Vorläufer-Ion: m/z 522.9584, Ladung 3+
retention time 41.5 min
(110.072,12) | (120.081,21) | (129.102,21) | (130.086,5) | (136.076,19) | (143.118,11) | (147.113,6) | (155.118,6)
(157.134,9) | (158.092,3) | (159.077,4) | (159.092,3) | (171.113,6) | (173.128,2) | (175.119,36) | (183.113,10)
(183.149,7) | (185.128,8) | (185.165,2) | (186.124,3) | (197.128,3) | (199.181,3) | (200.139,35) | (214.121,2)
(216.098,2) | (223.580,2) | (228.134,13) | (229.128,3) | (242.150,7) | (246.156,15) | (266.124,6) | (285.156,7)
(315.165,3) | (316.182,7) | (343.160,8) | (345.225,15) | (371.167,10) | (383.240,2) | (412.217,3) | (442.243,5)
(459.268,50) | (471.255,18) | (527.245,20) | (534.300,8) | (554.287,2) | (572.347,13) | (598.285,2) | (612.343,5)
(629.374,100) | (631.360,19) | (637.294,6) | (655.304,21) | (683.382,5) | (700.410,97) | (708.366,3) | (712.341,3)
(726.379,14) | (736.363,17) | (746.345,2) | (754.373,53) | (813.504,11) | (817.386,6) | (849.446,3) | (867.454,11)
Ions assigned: 175.119 (y1+) | 246.156 (y2+) | 345.225 (y3+) | 459.268 (y4+) | 572.347 (y5+) | 629.374 (y6+) | 700.410 (y7+) | 412.217 (b4+) | 527.245 (b5+) | 598.285 (b6+) | 655.304 (b7+) | 754.373 (b8+) | 867.454 (b9+) | 158.092 (y1-NH3+) | 229.128 (y2-NH3+) | 442.243 (y4-NH3+) | 612.343 (y6-NH3+) | 683.382 (y7-NH3+) | 637.294 (b7-H2O+) | 736.363 (b8-H2O+) | 849.446 (b9-H2O+) | 726.379 (a8+) | 143.118 (int GL-CO) | 157.134 (int IA-CO) | 171.113 (int GL) | 185.128 (int IA) | 186.124 (int NV-CO) | 200.139 (int LN-CO) | 214.121 (int NV) | 228.134 (int LN) | 242.150 (int IAG) | 285.156 (int GLN) | 315.165 (int KDA) | 343.160 (int DAGV)
Assignment: [Gln->pyro-Glu]-QATKDAGVIAGLNVAR
Confidence: 0.99
Formula: C67H115N21O22
Cleavages seen: 12 of 15
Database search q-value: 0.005

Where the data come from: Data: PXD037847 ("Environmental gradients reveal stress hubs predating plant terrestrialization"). Experimental condition: organism: Mesotaenium endlicherianum; medium: Woods Hole medium; time: 23 days growth; setting: 22 °C, 70-80 µmol photons m-2 s-1. The peptides result from digestion with trypsin. Spectra were recorded on Q Exactive HF using HCD fragmentation.